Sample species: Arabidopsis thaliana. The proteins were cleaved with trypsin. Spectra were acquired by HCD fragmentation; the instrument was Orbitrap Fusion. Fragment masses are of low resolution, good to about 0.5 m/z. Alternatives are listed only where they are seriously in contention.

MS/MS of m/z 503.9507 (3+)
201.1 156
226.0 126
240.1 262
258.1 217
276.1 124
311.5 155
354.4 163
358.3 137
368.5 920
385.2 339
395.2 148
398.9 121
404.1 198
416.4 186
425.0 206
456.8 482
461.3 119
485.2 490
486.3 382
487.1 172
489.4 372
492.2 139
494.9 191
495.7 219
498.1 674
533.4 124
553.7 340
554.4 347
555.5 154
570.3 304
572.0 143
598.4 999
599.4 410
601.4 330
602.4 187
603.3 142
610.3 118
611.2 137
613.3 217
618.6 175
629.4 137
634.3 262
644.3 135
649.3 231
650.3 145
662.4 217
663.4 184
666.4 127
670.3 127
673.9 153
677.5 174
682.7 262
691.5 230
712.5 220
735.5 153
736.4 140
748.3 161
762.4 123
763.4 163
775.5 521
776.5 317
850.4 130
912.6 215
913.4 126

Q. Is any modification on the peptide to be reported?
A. Negative.

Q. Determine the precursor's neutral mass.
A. First m/z − 1.00728, then × 3: 1508.830 Da.

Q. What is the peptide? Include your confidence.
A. RLNTIHLEEKEK 99%

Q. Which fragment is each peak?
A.
b5	598.4
b6^2+	368.5
parent-H2O^3+	498.1
y6	775.5
b4	485.2
y7^2+	456.8
b5 13C	599.4
b8^2+	489.4
b9^2+	553.7
y6 13C	776.5
b11^2+	682.7
y5	662.4
y7	912.6
b7^2+	425.0
y3	404.1
y11^2+	677.5
b6	735.5
y5-H2O	644.3
y7 13C	913.4
y2	276.1
y4	533.4

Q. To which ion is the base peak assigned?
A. The signal at m/z 598.4 corresponds to b5, namely the first 5 residues (RLNTI), charge 1+.